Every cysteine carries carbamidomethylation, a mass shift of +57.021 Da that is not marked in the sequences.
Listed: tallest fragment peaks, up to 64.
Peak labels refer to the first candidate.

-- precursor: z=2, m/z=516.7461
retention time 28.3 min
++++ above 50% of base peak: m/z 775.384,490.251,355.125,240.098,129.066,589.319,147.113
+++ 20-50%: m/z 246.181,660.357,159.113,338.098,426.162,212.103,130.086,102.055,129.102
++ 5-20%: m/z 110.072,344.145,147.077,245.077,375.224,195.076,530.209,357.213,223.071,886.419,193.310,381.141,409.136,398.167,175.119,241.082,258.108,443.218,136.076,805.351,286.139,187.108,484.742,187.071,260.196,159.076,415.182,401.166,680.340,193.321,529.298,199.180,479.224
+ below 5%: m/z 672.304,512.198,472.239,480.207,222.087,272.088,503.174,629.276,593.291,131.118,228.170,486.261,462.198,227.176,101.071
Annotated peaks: 147.113 = y1, 246.181 = y2, 375.224 = y3, 490.251 = y4, 589.319 = y5, 660.357 = y6, 775.384 = y7, 258.108 = b2, 129.102 = y1-H2O, 130.086 = y1-NH3, 228.170 = y2-H2O, 357.213 = y3-H2O, 472.239 = y4-H2O, 886.419 = y8-NH3, 443.218 = y8-H2O^2+, 240.098 = b2-H2O, 241.082 = b2-NH3, 355.125 = b3-H2O, 426.162 = b4-H2O, 102.055 = a1, 159.076 = internal-DA-CO, 187.071 = internal-DA, 245.077 = internal-DQ[Deamidated], 286.139 = internal-DAV, 344.145 = internal-VDQ[Deamidated], 401.166 = internal-DAVD, 415.182 = internal-AVDQ[Deamidated], 101.071 = imm(Q)
Putative IDs:
#1 EQDAVDQ[Deamidated]VK (confidence 99%)
Precursor error: +0.5 ppm
Explained intensity: 67%
Protein match: Tripartite motif-containing protein 29 (TRIM29, Q14134)
Precursor neutral mass: 1031.478 Da
Order not fixed by the main ion series: E1-Q2

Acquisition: Organism(s): Homo sapiens. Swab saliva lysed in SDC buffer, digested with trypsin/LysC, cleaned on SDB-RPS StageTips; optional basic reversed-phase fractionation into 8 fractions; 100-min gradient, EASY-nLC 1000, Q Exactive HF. Sample conditions: material: saliva; clinical group: healthy; fraction: 8. Protein cleavage by trypsin. Fragment ions were generated by HCD.